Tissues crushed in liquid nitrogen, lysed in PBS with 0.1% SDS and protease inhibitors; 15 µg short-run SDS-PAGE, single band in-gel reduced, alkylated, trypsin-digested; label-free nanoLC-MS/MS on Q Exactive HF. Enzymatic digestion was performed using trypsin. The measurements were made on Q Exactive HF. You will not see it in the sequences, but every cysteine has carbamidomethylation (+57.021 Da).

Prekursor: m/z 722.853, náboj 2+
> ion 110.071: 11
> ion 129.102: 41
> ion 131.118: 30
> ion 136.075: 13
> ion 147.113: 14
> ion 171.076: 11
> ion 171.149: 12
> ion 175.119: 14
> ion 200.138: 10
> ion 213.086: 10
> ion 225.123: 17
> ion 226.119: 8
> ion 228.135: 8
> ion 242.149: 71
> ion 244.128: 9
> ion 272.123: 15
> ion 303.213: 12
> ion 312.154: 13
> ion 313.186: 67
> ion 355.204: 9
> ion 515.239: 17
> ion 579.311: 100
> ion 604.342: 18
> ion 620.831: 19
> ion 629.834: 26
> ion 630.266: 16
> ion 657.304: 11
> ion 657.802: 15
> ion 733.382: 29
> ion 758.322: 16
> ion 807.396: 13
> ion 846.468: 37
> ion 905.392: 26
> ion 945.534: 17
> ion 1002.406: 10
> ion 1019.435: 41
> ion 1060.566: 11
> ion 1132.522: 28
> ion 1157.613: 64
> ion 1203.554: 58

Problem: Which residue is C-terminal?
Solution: It is lysine (K).

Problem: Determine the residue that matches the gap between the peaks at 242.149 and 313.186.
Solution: The distance between the peaks is 71.037, which fits the residue mass of alanine (A), 71.037.

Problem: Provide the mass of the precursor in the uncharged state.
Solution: Mass (neutral) 1443.691 Da, computed as (m/z − 1.00728) × 2.

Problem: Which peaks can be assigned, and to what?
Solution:
* 147.113 = y1
* 355.204 = y3
* 515.239 = y4
* 630.266 = y5
* 758.322 = y6
* 905.392 = y7
* 1019.435 = y8
* 1132.522 = y9
* 1203.554 = y10
* 242.149 = b2
* 313.186 = b3
* 129.102 = y1-H2O
* 200.138 = y2-H2O
* 1002.406 = y8-NH3
* 657.304 = y11-H2O^2
* 657.802 = y11-NH3^2
* 225.123 = b2-NH3
* 228.135 = internal LN
* 110.071 = Imm-H

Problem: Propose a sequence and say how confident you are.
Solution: IQALNFQDCHAK
Posterior probability: 0.99

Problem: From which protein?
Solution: Rasputin (A0A7M7QVV0), residues 65 to 76 (other genes whose proteins hold it: 1).

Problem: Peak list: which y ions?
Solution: y1, y3, y4, y5, y6, y7, y8, y9 and y10.

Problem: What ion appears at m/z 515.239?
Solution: m/z 515.239 is y4: the last 4 residues (CHAK), charge 1+.

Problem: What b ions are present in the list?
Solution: b2 and b3.